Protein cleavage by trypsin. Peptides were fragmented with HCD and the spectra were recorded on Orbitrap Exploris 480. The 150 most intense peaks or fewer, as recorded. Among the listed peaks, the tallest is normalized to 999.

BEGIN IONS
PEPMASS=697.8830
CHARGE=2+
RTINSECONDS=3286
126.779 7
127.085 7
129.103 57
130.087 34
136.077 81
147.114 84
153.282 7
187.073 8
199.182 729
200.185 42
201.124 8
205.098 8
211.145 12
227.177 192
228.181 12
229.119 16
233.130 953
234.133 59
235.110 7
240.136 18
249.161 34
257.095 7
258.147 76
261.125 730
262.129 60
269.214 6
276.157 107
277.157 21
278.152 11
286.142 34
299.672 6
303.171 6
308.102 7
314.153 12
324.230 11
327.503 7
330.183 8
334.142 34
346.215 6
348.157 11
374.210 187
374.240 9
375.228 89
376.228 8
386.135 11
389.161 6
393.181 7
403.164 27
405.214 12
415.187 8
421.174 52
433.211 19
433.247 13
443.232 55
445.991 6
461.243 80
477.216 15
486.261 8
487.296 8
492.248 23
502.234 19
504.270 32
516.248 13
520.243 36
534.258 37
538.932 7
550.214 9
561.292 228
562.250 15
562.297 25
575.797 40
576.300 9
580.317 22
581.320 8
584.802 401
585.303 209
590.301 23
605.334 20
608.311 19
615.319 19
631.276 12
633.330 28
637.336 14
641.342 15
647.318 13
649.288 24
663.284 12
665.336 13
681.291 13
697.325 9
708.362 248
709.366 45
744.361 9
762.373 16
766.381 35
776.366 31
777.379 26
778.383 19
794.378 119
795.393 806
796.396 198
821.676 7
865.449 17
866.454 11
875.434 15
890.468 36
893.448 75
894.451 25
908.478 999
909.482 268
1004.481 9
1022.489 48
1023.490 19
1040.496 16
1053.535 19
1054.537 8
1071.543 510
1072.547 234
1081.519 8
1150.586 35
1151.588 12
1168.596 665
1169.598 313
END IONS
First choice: IIPYLSFGEVEK (99%)
Mods: none; Calculated monoisotopic mass: 1393.7493 Da; Error: +1.5 ppm; Bond coverage: 11 of 11; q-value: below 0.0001; Observed mass: 1393.751 Da; Stretches of unproven order: none
Fragment matches: 147.114 y1 | 276.157 y2 | 375.228 y3 | 504.270 y4 | 561.292 y5 | 708.362 y6 | 795.393 y7 | 908.478 y8 | 1071.543 y9 | 1168.596 y10 | 584.802 y10++ | 641.342 y11++ | 227.177 b2 | 324.230 b3 | 487.296 b4 | 129.103 y1-H2O | 130.087 y1-NH3 | 258.147 y2-H2O | 486.261 y4-H2O | 777.379 y7-H2O | 890.468 y8-H2O | 1053.535 y9-H2O | 1150.586 y10-H2O | 575.797 y10-H2O++ | 199.182 a2 | 187.073 int GE | 201.124 int LS | 205.098 int FG | 211.145 int IP | 229.119 int EV | 233.130 int PY-CO | 235.110 int SF | 249.161 int YL-CO | 261.125 int PY | 277.157 int YL | 286.142 int GEV | 334.142 int FGE | 374.210 int IPY | 405.214 int LSFG | 415.187 int GEVE | 421.174 int SFGE | 433.211 int FGEV | 461.243 int PYLS | 608.311 int PYLSF | 665.336 int PYLSFG | 136.077 immonium Y | 200.185 a2 isotope | 228.181 b2 isotope | 234.133 int PY-CO isotope | 262.129 int PY isotope | 376.228 y3 isotope | 562.297 y5 isotope | 576.300 y10-H2O++ isotope | 585.303 y10++ isotope | 709.366 y6 isotope | 778.383 y7-H2O isotope | 796.396 y7 isotope | 909.482 y8 isotope | 1054.537 y9-H2O isotope | 1072.547 y9 isotope | 1151.588 y10-H2O isotope | 1169.598 y10 isotope